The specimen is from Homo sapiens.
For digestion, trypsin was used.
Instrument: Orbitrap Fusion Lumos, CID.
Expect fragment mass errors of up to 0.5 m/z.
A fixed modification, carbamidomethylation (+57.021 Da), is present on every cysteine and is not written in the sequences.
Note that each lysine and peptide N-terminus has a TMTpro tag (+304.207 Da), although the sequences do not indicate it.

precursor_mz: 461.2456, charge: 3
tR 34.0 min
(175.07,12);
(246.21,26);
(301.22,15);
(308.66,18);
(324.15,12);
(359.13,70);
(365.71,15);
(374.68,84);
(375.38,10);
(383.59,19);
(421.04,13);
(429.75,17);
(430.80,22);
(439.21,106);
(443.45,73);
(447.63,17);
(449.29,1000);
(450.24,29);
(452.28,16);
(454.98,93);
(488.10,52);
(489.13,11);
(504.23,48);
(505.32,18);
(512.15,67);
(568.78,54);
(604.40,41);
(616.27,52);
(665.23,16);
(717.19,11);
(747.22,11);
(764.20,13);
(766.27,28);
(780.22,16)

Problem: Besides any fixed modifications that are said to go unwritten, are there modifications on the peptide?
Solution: No, none to report.

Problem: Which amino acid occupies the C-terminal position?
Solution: It is arginine (R).

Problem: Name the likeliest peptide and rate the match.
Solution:
1. ADSSTQELAR (almost certain, 99%)

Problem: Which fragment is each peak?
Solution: b5-H2O++ = 374.68 | b6-H2O++ or b6-NH3++ = 439.21 | precursor-H2O+++ = 454.98 | y4 = 488.10 | y4 isotope = 489.13 | b7++ = 512.15 | b8++ = 568.78 | b9++ = 604.40 | y5 = 616.27 | b5 = 766.27

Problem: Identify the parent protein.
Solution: Synaptopodin 2-like protein (SYNPO2L, Q9H987), residues 398 to 407.